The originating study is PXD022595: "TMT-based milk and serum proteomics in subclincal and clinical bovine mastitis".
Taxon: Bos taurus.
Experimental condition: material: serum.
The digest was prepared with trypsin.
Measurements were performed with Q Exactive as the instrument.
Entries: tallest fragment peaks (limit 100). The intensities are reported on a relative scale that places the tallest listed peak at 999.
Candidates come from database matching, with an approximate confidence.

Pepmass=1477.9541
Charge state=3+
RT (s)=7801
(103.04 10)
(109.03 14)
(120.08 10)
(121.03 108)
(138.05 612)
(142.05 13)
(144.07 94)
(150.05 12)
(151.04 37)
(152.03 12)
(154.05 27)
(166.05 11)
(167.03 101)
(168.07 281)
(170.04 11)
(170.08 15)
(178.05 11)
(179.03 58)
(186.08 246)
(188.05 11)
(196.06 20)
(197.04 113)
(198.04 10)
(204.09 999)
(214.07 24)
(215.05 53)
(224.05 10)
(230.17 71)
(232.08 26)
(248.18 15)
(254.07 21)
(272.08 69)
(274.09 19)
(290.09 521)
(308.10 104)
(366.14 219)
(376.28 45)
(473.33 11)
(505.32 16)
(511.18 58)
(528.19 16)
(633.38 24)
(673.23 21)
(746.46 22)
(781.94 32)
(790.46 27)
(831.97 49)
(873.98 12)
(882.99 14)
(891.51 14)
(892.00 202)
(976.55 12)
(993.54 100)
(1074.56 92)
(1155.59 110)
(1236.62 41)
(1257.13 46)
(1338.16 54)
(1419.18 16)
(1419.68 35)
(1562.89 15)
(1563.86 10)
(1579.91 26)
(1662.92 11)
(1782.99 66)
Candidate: [+229.1629]-FNLTEIQEK[+229.1629] carrying about 2852 Da of N-glycan of unsettled composition (strong)
Observed mass: 4430.840 Da
Peak annotations:
m/z 120.08: imm. F
m/z 138.05: HexNAc fragment
m/z 144.07: HexNAc fragment
m/z 168.07: HexNAc-2H2O
m/z 186.08: HexNAc-H2O
m/z 204.09: HexNAc
m/z 230.17: cleaved tag
m/z 290.09: NeuGc-H2O
m/z 308.10: NeuGc
m/z 366.14: HexHexNAc
m/z 376.28: y1
m/z 505.32: y2
m/z 528.19: Hex2HexNAc
m/z 633.38: y3
m/z 746.46: y4
m/z 790.46: Y0(2+)
m/z 892.00: Y1(2+)
m/z 976.55: y6
m/z 993.54: Y2(2+)
m/z 1074.56: Y3(2+)
m/z 1155.59: Y4(2+)
m/z 1236.62: Y5(2+)
m/z 1579.91: Y0
m/z 1782.99: Y1